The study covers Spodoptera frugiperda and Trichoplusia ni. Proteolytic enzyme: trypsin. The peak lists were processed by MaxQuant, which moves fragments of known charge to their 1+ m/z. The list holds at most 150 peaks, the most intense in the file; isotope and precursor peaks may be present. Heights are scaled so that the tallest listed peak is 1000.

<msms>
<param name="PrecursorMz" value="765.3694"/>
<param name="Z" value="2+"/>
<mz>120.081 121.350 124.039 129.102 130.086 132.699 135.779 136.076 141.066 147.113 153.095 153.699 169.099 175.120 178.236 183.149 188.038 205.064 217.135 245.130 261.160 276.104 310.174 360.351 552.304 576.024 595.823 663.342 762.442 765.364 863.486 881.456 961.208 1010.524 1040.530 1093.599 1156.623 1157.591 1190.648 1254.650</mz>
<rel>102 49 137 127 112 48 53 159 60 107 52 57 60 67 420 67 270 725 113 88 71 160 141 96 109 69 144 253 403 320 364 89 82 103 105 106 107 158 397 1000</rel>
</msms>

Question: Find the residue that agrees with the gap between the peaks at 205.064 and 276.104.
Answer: Gap of 71.040 observed, consistent with residue mass 71.037 for alanine (A).

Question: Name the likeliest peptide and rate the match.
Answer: GM(ox)APFM(ox)TPIELYK
Certainty: 99%

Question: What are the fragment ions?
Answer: {"120.081": "immonium F", "129.102": "y1-H2O", "130.086": "y1-NH3", "136.076": "immonium Y", "141.066": "b2-CH4SO", "147.113": "y1", "169.099": "internal AP", "205.064": "b2", "217.135": "internal PF-CO", "245.130": "internal PF", "276.104": "b3", "310.174": "y2", "552.304": "y4", "663.342": "y11++", "762.442": "y6", "863.486": "y7", "1010.524": "y8", "1093.599": "y9-CH4SO", "1157.591": "y9", "1190.648": "y10-CH4SO", "1254.650": "y10"}